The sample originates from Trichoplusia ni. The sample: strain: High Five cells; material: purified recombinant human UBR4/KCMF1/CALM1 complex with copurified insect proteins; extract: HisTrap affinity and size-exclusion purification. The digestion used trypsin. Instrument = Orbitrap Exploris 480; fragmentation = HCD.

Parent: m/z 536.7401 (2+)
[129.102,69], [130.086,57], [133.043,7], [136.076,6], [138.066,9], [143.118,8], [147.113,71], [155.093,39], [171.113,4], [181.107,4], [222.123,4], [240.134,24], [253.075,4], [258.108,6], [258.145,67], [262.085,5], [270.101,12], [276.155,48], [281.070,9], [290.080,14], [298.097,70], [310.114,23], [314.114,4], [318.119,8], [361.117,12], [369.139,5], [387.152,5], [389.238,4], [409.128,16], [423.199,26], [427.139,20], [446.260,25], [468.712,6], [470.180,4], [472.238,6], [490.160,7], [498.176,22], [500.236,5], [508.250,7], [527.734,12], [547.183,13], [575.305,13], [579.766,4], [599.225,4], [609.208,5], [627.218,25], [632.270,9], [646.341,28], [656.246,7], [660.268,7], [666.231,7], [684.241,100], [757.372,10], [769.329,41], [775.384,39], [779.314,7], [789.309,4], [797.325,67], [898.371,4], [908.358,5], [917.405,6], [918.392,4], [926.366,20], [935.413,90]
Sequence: HC[+57.0215]EAEGIEK - firm
Modifications: carbamidomethylation on C2
Theoretical neutral mass: 1071.4655 Da
Precursor error: +0.1 ppm
Observed mass: 1071.466 Da
Residues whose order the peaks leave open: none
Interpreted peaks: 129.102: y1-H2O; 130.086: y1-NH3; 133.043: C(cam) immonium; 143.118: internal GI-CO; 147.113: y1; 171.113: internal GI; 258.108: internal AEG; 258.145: y2-H2O; 262.085: internal C[+57.0215]E-CO; 270.101: a2; 276.155: y2; 290.080: internal C[+57.0215]E; 298.097: b2; 314.114: b5++; 361.117: internal C[+57.0215]EA; 387.152: internal EAEG; 389.238: y3; 409.128: b3-H2O; 427.139: b3; 446.260: y4; 470.180: a4; 490.160: internal C[+57.0215]EAE; 498.176: b4; 527.734: p-H2O++; 575.305: y5; 599.225: a5; 609.208: b5-H2O; 627.218: b5; 646.341: y6; 656.246: a6; 666.231: b6-H2O; 684.241: b6; 757.372: y7-H2O; 769.329: a7; 775.384: y7; 779.314: b7-H2O; 797.325: b7; 898.371: a8; 908.358: b8-H2O; 917.405: y8-H2O; 918.392: y8-NH3; 926.366: b8; 935.413: y8